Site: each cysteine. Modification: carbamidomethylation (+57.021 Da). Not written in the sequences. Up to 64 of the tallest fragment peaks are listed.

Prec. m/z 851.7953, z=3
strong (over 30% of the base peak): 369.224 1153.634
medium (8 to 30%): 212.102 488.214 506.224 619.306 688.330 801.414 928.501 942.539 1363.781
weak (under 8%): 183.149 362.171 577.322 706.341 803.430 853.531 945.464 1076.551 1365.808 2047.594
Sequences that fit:
1. [Delta:H(2)C(2)]-FSTSGLSISGLNPLPNPSYLLPPR [0.40]
2. anything else [0.60]
Ions assigned:
mz,ion
369.224,y3
942.539,y8
1153.634,y10
577.322,y10(2+)
1363.781,y12
362.171,b3
506.224,b5
619.306,b6
706.341,b7
488.214,b5-H2O
688.330,b7-H2O
801.414,b8-H2O
945.464,b10-H2O
212.102,int(NP)

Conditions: The study covers Homo sapiens and Mus musculus. Conditions of this sample: strain: hiPSC-derived induced neurons; material: induced neurons; time: 3 weeks; extract: postsynaptic density fraction. The peptides come from proteins digested with trypsin. Spectra from Q Exactive, fragmentation method HCD.